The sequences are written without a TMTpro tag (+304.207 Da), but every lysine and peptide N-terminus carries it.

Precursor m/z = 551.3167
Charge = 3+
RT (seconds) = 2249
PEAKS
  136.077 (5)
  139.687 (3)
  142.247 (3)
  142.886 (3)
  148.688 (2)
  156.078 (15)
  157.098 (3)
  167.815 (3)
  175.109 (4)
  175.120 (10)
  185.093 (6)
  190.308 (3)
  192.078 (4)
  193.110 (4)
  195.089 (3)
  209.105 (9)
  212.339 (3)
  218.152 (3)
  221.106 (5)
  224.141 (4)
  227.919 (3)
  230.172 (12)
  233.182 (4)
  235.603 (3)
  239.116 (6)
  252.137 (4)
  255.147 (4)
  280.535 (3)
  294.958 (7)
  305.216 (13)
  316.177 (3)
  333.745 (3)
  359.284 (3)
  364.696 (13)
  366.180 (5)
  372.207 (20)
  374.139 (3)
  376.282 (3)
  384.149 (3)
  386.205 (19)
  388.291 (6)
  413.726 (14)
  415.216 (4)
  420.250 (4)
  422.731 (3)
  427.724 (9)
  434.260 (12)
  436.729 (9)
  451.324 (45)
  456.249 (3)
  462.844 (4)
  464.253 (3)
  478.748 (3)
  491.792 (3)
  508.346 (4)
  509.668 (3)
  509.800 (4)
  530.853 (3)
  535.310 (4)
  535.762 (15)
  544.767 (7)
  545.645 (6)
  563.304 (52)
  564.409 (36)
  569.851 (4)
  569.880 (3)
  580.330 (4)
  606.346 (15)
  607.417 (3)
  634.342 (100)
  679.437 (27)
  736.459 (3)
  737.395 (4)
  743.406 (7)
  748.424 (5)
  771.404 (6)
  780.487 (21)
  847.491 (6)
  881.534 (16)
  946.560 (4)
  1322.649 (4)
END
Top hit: EEAHTTDLK, 99%
Modifications: only the fixed ones | Molecular formula: C59[13C]14H120N14[15N]4O24 | Calculated mass: 1650.9074 Da | Protein's organism: Mus musculus | Residues the ladder does not order: none
Peak annotations: 209.105 [internal AH] | 221.106 [internal HT-H2O] | 239.116 [internal HT] | 305.216 [cleaved tag] | 386.205 [b4++] | 427.724 [b5-H2O++] | 434.260 [b1] | 436.729 [b5++] | 451.324 [y1] | 509.800 [y6++] | 535.310 [a2] | 535.762 [b7-H2O++] | 544.767 [b7++] | 563.304 [b2] | 564.409 [y2] | 606.346 [a3] | 634.342 [b3] | 679.437 [y3] | 743.406 [a4] | 771.404 [b4] | 780.487 [y4] | 881.534 [y5]

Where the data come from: Sampled organism(s): Mus musculus. Sample details: run type: fraction series; material: cerebellum; fraction: 42. Digestion protease: trypsin. The fragmentation method was HCD, and the measurements were made on Orbitrap Exploris 480.